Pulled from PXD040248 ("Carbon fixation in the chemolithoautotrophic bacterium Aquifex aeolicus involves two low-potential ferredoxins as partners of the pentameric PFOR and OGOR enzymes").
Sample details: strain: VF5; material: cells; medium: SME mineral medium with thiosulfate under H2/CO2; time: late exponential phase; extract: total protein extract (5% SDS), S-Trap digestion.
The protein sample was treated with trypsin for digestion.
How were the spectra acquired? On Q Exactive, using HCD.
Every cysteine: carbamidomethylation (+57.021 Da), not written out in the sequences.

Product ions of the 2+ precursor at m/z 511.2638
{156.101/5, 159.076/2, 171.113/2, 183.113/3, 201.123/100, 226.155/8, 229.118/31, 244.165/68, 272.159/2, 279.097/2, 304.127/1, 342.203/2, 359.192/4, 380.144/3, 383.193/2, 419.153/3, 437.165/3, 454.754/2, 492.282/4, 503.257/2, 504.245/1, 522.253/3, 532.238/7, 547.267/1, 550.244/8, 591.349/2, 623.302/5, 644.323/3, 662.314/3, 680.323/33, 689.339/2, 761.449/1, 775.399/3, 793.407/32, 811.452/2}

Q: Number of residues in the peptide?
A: A total of 9 residues.

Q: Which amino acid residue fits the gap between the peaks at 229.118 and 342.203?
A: The interval measures 113.085 and matches leucine or isoleucine (L/I), residue mass 113.084.

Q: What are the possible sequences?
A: DILGTYDPK
P(correct): 0.99

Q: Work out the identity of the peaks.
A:
int(GT) 159.076
int(LG) 171.113
a2 201.123
y2-H2O 226.155
b2 229.118
y2 244.165
int(LGT) 272.159
int(YD) 279.097
b3 342.203
y3 359.192
int(TYD) 380.144
int(GTYD) 437.165
y4-H2O 504.245
y4 522.253
y5 623.302
y6-H2O 662.314
y6 680.323
y7-H2O 775.399
y7 793.407

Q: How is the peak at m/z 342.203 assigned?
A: The peak at m/z 342.203 is assigned to b3, which represents the first 3 residues (DIL), charge 1+.

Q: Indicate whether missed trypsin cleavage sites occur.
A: No missed sites.

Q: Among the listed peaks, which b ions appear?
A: b2 and b3.